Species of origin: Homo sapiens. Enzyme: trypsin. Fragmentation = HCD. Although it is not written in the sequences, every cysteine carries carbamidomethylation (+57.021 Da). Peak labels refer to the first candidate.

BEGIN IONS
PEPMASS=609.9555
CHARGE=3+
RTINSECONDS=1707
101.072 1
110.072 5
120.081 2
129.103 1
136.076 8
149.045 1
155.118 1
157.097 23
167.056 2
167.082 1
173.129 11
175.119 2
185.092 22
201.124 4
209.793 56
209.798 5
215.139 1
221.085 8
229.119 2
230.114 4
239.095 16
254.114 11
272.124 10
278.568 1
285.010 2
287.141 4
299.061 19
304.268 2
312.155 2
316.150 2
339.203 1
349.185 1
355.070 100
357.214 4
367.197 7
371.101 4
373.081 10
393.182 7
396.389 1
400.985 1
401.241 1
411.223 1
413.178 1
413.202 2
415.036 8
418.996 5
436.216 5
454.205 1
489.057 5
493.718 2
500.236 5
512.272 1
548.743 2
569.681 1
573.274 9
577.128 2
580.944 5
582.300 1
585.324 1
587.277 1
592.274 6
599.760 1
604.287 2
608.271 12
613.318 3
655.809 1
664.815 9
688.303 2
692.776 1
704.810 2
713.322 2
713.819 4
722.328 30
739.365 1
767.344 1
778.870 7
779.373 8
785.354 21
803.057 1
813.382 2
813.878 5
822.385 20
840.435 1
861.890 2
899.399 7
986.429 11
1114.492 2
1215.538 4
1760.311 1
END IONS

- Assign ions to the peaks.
  175.119 = y(1), 349.185 = y(3), 436.216 = y(4), 573.274 = y(5), 287.141 = y(5)++, 688.303 = y(6), 785.354 = y(7), 393.182 = y(7)++, 899.399 = y(8), 986.429 = y(9), 493.718 = y(9)++, 1114.492 = y(10), 1215.538 = y(11), 608.271 = y(11)++, 664.815 = y(12)++, 722.328 = y(13)++, 778.870 = y(14)++, 822.385 = y(15)++, 580.944 = y(16)+++, 185.092 = b(2), 272.124 = b(3), 500.236 = b(5), 613.318 = b(6), 767.344 = y(7)-H2O, 548.743 = y(10)-H2O++, 599.760 = y(11)-NH3++, 655.809 = y(12)-H2O++, 713.322 = y(13)-H2O++, 713.819 = y(13)-NH3++, 813.382 = y(15)-H2O++, 813.878 = y(15)-NH3++, 167.082 = b(2)-H2O, 254.114 = b(3)-H2O, 367.197 = b(4)-H2O, 157.097 = a(2), 585.324 = a(6), 173.129 = int. SI-CO, 201.124 = int. SI, 215.139 = int. LT, 229.119 = int. ID, 230.114 = int. TQ, 316.150 = int. SID, 413.202 = int. PSID, 101.072 = imm Q, 110.072 = imm H, 779.373 = y(14)++ M+1

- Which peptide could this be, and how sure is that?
  SPSIDLTQSNPDHSSSR (prob. 99%)